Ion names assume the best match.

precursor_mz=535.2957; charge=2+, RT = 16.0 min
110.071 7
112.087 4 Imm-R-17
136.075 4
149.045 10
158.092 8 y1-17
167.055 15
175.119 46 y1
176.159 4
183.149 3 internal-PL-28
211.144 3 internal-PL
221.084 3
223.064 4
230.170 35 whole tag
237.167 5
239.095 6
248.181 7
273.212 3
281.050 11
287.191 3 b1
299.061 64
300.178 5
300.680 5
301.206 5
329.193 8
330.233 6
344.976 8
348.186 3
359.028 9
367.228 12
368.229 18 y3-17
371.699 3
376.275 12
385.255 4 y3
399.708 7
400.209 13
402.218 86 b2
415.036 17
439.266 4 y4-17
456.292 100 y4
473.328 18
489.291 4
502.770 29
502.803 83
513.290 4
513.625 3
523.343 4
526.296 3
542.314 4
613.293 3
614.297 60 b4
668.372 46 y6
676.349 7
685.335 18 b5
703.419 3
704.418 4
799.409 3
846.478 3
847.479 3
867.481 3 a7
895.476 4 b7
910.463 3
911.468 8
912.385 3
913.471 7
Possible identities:
- [TMT6plex]-GDPDAPLR - 99%
PTMs: a TMT 6/10/11-plex tag on the N-terminus
Elemental formula: C43[13C]4H77N12[15N]O15
Theoretical neutral mass: 1068.5767 Da
Explained intensity: 50%
Bond coverage: 5 of 7
Precursor neutral mass: 1068.577 Da

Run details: Source organism: Oceanidesulfovibrio marinus. Experimental condition: run type: fraction series; strain: CS1; material: cells. Digestion enzyme: trypsin. MS instrument: Q Exactive Plus | fragmentation: HCD.